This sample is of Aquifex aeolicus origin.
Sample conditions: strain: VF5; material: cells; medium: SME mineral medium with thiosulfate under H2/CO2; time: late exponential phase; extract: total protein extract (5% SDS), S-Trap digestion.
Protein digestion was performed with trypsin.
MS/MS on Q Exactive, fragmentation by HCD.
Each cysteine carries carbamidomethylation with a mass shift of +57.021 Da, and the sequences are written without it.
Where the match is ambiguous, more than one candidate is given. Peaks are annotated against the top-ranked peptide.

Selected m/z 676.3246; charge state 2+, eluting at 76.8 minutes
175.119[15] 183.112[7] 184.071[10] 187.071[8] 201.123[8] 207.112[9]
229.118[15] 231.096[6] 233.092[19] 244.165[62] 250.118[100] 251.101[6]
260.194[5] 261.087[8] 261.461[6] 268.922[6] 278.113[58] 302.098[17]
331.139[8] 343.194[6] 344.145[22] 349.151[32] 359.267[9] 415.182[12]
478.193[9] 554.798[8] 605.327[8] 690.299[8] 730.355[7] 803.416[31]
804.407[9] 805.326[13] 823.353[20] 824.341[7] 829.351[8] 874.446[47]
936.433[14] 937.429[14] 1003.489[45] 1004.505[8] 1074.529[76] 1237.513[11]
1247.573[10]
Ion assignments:
359.267 y3 +LVK
803.416 y7
874.446 y8 +A
1003.489 y9 +E
1074.529 y10 +A
278.113 b2 +NY
349.151 b3 +A
478.193 b4 +E
261.087 b2-NH3
331.139 b3-H2O
250.118 a2
187.071 int(GE)
Best match: NYAEAGEEELVK
Est. probability: 0.90
Calculated monoisotopic mass: 1350.6303 Da
Precursor error: +3.2 ppm
Cleavages seen: 5 of 11
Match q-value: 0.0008
From protein: Uncharacterized protein aq_1849 (aq_1849, O67701)
Location: 187-198
Measured neutral mass: 1350.635 Da
Residues whose order the peaks leave open: N1-Y2, G6-E9, L10-K12